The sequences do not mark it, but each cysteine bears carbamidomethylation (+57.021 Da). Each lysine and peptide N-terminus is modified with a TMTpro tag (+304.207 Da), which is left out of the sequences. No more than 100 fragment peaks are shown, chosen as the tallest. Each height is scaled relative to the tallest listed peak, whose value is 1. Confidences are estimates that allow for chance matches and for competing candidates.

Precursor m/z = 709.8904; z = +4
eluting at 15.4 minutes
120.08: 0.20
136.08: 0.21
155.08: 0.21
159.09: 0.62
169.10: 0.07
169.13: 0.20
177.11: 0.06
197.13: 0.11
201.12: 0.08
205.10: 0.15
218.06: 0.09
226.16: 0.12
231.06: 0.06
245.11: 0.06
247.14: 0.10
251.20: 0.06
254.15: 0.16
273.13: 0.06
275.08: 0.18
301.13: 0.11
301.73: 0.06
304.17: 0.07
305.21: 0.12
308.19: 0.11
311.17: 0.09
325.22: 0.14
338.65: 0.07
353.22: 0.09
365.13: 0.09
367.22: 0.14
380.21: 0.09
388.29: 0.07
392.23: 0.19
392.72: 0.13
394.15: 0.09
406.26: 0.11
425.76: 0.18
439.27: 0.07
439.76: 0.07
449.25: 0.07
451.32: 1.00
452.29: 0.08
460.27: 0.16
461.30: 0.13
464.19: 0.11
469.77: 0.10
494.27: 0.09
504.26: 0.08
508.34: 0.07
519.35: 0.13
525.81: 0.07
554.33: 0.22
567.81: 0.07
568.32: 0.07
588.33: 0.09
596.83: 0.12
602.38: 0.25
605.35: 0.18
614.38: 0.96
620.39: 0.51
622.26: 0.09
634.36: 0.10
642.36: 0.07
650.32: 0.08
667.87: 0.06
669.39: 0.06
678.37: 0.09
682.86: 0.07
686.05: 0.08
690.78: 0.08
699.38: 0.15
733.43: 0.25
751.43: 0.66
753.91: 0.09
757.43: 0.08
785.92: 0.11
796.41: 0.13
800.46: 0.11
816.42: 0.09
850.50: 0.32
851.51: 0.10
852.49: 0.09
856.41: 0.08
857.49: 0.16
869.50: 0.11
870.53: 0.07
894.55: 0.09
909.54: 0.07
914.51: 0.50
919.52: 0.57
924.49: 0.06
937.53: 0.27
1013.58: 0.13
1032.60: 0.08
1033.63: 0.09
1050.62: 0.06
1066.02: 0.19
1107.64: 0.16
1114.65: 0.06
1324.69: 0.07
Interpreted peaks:
ion	m/z
y1 +K	451.32
y2 +Y	614.38
y3 +W	800.46
y4 +G	857.49
y5 +G	914.51
y6 +V	1013.58
y8++ +PV	605.35
b1 +T	406.26
b2 +L	519.35
b3 +T	620.39
b4 +M	751.43
b5 +V	850.50
b6 +S	937.53
b7 +L	1050.62
b8 +G	1107.64
b10 +CG	1324.69
y3-NH3++	392.23
y8-NH3++	596.83
b3-H2O	602.38
b4-H2O	733.43
b6-H2O	919.52
b7-H2O	1032.60
a6	909.54
int(GP)	155.08
int(PV-CO)	169.13
int(PV)	197.13
int(SL)	201.12
int(GF)	205.10
int(GC)	218.06
int(FV)	247.14
int(VGP)	254.15
int(GCG)	275.08
int(GGW)	301.13
int(GFV)	304.17
int(VGPV)	353.22
int(CGF)	365.13
int(GGWY)	464.19
imm F	120.08
imm Y	136.08
imm W	159.09
whole tag	305.21
Candidates:
  TLTMVSLGCGFVGPVVGGWYK | near certain, 99%
Mods: only the fixed ones; Chemical formula: C119[13C]14H208N26[15N]4O33S2; Explained intensity: 64%; Bond coverage: 16 of 20; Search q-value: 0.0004; Source protein: Mitochondrial inner membrane protein Mpv17 (MPV17, P39210); Residues: 51-71; Species: Homo sapiens; Observed mass: 2835.532 Da

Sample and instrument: In terms of species, the sample is from Homo sapiens. Sample details: run type: fraction series; material: spinal cord tissue; extract: high-pH reversed-phase peptide fraction; fraction: 55. Protease for the digest: trypsin. These are HCD spectra acquired on Orbitrap Astral.